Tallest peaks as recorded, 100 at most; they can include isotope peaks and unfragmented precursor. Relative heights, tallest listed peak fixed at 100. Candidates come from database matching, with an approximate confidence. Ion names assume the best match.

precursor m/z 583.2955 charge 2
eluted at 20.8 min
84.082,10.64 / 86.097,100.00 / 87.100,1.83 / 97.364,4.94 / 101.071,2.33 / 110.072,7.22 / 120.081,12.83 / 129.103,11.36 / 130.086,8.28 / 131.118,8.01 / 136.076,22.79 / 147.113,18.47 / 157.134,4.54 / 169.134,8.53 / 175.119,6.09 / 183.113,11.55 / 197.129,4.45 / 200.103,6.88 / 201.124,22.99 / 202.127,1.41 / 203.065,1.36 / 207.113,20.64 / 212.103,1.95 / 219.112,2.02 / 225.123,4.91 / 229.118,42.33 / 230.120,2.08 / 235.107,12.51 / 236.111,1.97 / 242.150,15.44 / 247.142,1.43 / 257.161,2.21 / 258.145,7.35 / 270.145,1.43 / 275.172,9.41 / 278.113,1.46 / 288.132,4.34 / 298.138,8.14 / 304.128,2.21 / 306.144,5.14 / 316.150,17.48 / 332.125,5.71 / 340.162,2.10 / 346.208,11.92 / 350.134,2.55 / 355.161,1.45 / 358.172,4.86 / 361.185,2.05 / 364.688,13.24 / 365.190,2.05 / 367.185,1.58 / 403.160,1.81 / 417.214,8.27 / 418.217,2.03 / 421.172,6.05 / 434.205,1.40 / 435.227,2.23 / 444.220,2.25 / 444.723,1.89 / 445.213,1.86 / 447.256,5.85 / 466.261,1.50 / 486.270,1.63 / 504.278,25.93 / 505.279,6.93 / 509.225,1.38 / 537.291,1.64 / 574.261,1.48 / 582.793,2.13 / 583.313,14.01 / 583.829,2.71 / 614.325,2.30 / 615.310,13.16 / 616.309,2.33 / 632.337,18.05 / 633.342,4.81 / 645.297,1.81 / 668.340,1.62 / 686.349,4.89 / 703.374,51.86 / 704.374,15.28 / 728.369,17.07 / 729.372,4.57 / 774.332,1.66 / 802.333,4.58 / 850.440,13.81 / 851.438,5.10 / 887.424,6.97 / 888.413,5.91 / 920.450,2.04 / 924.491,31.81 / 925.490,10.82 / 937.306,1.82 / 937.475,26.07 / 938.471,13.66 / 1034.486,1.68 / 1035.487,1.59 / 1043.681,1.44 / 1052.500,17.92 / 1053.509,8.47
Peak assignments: [(147.113, "y1+ +K"), (275.172, "y2+ +Q"), (346.208, "y3+ +A"), (447.256, "y4+ +T"), (504.278, "y5+ +G"), (632.337, "y6+ +Q"), (703.374, "y7+ +A"), (850.440, "y8+ +F"), (937.475, "y9+ +S"), (1052.500, "y10+ +D"), (229.118, "b2+ +LD"), (316.150, "b3+ +S"), (129.103, "y1-H2O+"), (130.086, "y1-NH3+"), (257.161, "y2-H2O+"), (258.145, "y2-NH3+"), (486.270, "y5-H2O+"), (614.325, "y6-H2O+"), (615.310, "y6-NH3+"), (686.349, "y7-NH3+"), (417.214, "y8-NH3++"), (920.450, "y9-NH3+"), (1034.486, "y10-H2O+"), (298.138, "b3-H2O+"), (445.213, "b4-H2O+"), (201.124, "a2+"), (200.103, "int. AQ"), (203.065, "int. DS"), (207.113, "int. SF-CO"), (219.112, "int. FA"), (235.107, "int. SF"), (288.132, "int. SFA-H2O"), (306.144, "int. SFA"), (332.125, "int. DSF-H2O"), (350.134, "int. DSF"), (358.172, "int. AQGT"), (421.172, "int. DSFA"), (434.205, "int. SFAQ"), (84.082, "K-NH3 immonium"), (86.097, "L/I immonium"), (101.071, "Q immonium"), (120.081, "F immonium"), (87.100, "L/I immonium isotope"), (202.127, "a2+ isotope"), (230.120, "b2+ isotope"), (236.111, "int. SF isotope"), (505.279, "y5+ isotope"), (616.309, "y6-NH3+ isotope"), (633.342, "y6+ isotope"), (704.374, "y7+ isotope"), (851.438, "y8+ isotope"), (938.471, "y9+ isotope"), (1035.487, "y10-H2O+ isotope"), (1053.509, "y10+ isotope")]
Leading candidate: LDSFAQGTAQK (99%)
Modified residues: none; Molecular formula: C50H80N14O18; Theoretical neutral mass: 1164.5775 Da; Precursor error: -0.9 ppm; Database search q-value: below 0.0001; Protein match: Enoyl-CoA hydratase/isomerase (Pden_2560, A1B553); Location: 251-261; Organism: Paracoccus denitrificans; Observed mass: 1164.576 Da

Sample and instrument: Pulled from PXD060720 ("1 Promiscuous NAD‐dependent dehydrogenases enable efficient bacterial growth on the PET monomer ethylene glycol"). Source species: Paracoccus denitrificans SD1. Experimental condition: material: cells. Proteolysis: trypsin. The instrument was Orbitrap Exploris 480, and the fragmentation method was HCD.